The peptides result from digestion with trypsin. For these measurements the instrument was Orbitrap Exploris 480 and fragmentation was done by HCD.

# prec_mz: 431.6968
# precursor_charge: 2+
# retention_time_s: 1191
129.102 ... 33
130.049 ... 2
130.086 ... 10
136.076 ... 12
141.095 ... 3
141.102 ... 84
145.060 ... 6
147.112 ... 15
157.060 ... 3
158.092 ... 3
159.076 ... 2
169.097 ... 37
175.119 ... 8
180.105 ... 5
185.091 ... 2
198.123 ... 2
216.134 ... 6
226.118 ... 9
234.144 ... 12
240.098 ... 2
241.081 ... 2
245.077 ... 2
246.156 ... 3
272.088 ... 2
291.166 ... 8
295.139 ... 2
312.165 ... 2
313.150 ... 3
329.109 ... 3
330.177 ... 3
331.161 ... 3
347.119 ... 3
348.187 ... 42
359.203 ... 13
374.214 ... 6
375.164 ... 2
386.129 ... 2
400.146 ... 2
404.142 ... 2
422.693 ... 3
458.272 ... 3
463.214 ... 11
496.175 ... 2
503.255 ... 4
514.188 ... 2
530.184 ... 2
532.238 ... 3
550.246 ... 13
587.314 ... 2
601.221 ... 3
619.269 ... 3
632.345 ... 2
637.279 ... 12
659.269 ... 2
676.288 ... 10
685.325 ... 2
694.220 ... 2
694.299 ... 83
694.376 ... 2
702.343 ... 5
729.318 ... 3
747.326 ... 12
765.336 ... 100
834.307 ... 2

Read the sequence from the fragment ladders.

The precursor has m/z 431.6968 and charge 2+, which gives a neutral mass of 861.379 Da.

y series, reading in from the C-terminus, initial value water plus a proton (19.018):
y1 147.112: +128.094 = K
y2 234.144: +87.032 = S
y3 291.166: +57.022 = G
y4 348.187: +57.021 = G
y5 463.214: +115.027 = D
y6 550.246: +87.032 = S
y7 637.279: +87.033 = S
y8 694.299: +57.020 = G
y9 765.336: +71.037 = A
Difference between MH+ and the last y ion: 97.05 = P

b series, N-terminal end first, starting from the mass of a proton (1.007):
b2 169.097: +168.090 = a gap (could be A + P, in either order)
b3 226.118: +57.021 = G
b4 313.150: +87.032 = S

Peptide matched to the spectrum: PAGSSDGGSK, computed mass 861.383 Da.

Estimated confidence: 99%
Peak assignments: 147.112: y(1); 234.144: y(2); 291.166: y(3); 348.187: y(4); 463.214: y(5); 550.246: y(6); 637.279: y(7); 694.299: y(8); 765.336: y(9); 169.097: b(2); 226.118: b(3); 313.150: b(4); 129.102: y(1)-H2O; 130.086: y(1)-NH3; 216.134: y(2)-H2O; 330.177: y(4)-H2O; 331.161: y(4)-NH3; 532.238: y(6)-H2O; 619.269: y(7)-H2O; 676.288: y(8)-H2O; 747.326: y(9)-H2O; 295.139: b(4)-H2O; 141.102: a(2); 198.123: a(3); 422.693: precursor-H2O++; 145.060: internal GS; 347.119: internal GSSD